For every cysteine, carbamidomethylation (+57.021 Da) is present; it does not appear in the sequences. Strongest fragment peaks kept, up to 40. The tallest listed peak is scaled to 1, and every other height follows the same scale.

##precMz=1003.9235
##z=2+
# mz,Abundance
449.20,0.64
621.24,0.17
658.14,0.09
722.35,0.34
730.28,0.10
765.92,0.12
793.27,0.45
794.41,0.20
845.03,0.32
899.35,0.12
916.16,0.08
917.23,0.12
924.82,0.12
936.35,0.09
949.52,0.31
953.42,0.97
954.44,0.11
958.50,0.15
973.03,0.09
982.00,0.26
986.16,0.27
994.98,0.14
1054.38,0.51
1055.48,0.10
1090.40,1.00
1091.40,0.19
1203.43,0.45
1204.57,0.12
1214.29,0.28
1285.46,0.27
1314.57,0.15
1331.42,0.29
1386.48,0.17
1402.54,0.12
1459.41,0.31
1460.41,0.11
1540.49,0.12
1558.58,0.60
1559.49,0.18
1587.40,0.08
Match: TGCTGAGAQLHCATGDCGGR
How sure: 0.99
Also possible: none
Modifications: only the fixed ones
Monoisotopic mass: 2005.8153 Da
Intensity explained: 88%
Bonds covered: 14 of 19
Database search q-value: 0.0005
Protein match: Os01g0839900 protein (Os01g0839900, A0A8J8Y991)
Location: 82-101
Measured neutral mass: 2005.832 Da
Residues the ladder does not order: T1-G2, G15-D16, C17-R20
Fragment assignments:
ion	m/z
y4	449.20
y6	621.24
b8-H2O	658.14
y7	722.35
y14(2+)	730.28
y15(2+)	765.92
y8	793.27
y8 M+1	794.41
y17(2+)	845.03
b10-H2O	899.35
b10	917.23
y18(2+)	924.82
y9-NH3	936.35
y9 or y19(2+)	953.42
parent-H2O(2+)	994.98
b11	1054.38
b11 M+1	1055.48
y10	1090.40
y10 M+1	1091.40
y11	1203.43
y11 M+1	1204.57
b12	1214.29
b13	1285.46
y12-NH3	1314.57
y12	1331.42
b14	1386.48
y13	1402.54
y14	1459.41
y14 M+1	1460.41
b16-H2O	1540.49
b16	1558.58
b16 M+1	1559.49
y16	1587.40

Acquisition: This one is from Oryza sativa. Experimental condition: material: undifferentiated cultured cells; extract: tryptic digest; fraction: IEF fraction 5. Proteins were cut into peptides with trypsin. MS instrument: LTQ Orbitrap. The fragment scans are low resolution (about ±0.5 m/z).